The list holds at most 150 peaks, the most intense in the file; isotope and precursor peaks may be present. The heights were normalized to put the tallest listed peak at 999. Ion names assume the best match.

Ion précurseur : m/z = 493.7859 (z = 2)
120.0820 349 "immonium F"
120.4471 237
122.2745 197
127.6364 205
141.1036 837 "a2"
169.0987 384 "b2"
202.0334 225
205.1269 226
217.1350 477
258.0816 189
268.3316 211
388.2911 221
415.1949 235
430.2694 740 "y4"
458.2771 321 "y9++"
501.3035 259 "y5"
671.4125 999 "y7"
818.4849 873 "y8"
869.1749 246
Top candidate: APFGLAPSVK
Match probability: 0.99
Other possibilities: none
Modified residues: none
Molecular formula: C47H75N11O12
Precursor mass error: -2.5 ppm
Share of listed intensity explained: 64%
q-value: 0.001
Protein: Anillin-like isoform X1 (LOC113494262, A0A7E5VJE7)
Residues: 529-538
Species: Trichoplusia ni
Neutral mass: 985.557 Da
Stretches of unproven order: G4-L5, P7-K10

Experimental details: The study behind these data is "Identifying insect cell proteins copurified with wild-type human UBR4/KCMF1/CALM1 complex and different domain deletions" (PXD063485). The origin of the sample is Trichoplusia ni. Recorded for this sample: strain: High Five cells; material: purified recombinant human UBR4/KCMF1/CALM1 complex with copurified insect proteins; extract: HisTrap affinity and size-exclusion purification. Peptides were generated by digestion with trypsin. How were the spectra acquired? On Orbitrap Exploris 480, using HCD.